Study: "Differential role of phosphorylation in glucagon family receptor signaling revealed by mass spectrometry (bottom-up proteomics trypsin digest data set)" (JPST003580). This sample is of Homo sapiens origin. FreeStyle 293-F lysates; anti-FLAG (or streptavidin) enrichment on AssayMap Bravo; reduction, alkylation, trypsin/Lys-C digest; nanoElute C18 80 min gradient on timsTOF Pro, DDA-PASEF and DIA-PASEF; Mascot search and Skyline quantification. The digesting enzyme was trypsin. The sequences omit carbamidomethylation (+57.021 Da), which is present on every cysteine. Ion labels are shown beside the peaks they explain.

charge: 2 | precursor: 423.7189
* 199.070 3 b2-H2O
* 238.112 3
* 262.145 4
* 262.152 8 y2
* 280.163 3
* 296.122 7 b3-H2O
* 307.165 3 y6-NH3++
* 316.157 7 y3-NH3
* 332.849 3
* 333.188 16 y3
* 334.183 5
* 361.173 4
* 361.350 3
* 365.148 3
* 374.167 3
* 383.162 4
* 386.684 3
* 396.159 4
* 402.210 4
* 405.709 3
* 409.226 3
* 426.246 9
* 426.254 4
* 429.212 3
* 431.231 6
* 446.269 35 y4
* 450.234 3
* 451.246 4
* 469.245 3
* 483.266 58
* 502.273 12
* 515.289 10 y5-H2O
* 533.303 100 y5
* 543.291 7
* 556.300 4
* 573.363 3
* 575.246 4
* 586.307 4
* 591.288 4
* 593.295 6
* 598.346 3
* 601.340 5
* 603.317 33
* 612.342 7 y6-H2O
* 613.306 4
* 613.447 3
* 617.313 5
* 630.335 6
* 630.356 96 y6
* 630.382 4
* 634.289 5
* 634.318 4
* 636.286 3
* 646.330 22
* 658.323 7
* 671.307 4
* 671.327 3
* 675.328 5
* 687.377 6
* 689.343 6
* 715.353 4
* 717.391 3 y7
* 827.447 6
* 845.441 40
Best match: ESPSLASR
Estimated probability: 0.99
Other contenders: none found
Molecular formula: C34H59N11O14
Error: -1.2 ppm
Backbone bonds with an ion: 6 of 7
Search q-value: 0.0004
Taxon: Homo sapiens